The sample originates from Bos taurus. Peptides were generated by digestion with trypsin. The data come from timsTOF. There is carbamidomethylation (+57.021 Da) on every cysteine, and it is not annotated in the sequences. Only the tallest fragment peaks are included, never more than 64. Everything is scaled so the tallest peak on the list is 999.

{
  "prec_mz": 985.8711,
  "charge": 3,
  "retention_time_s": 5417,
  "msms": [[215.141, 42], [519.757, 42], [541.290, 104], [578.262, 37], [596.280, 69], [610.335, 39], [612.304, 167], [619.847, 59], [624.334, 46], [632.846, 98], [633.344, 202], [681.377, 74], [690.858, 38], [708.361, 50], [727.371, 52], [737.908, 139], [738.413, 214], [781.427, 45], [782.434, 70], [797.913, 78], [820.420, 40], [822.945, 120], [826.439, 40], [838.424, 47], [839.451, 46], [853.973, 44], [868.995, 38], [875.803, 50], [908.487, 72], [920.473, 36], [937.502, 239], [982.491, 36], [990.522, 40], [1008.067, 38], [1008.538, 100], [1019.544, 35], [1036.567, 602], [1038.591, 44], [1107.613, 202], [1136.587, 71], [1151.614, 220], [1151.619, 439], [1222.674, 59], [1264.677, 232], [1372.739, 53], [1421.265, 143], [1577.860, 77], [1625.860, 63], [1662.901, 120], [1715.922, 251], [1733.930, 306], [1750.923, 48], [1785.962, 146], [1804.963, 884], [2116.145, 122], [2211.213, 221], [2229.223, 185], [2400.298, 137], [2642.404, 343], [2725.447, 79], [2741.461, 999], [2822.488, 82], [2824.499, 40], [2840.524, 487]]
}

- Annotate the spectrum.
  b28 2741.461
b19 1804.963
y10-H2O 1036.567
b29 2840.524
y11 1151.619
b27 2642.404
b18 1733.930
b18-H2O 1715.922
b13 1264.677
b23-H2O 2211.213
b12 1151.614
b15 2+ M+1 738.413
b23 2229.223
b15 2+ 737.908
b25 2400.298
b22 2116.145
b17-H2O 2+ 822.945
b17 1662.901
internal PISTAA 541.290
b13 2+ 632.846
b29-H2O 2822.488
y16-NH3 1577.860
b14 2+ 681.377
y12 1222.674
y7 727.371
b13-NH3 2+ 624.334
b16 2+ 781.427
y2 215.141
b11 2+ 519.757
b21 2+ 1008.067

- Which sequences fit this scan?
  1. KPTGGPSVQEGLLPISTAAPLTLGNNQVVP (confidence 99%)

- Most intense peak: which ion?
  m/z 2741.461 corresponds to b28, i.e. the first 28 residues (KPTGGPSVQEGLLPISTAAPLTLGNNQV), charge 1+.

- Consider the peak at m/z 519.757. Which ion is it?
  m/z 519.757 corresponds to b11 2+, i.e. the first 11 residues (KPTGGPSVQEG), charge 2+.

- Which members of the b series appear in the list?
  b11, b12, b13, b14, b15, b16, b17, b18, b19, b21, b22, b23, b25, b27, b28 and b29.

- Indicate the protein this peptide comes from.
  Major vault protein (MVP, Q3SYU9), residues 861 to 890.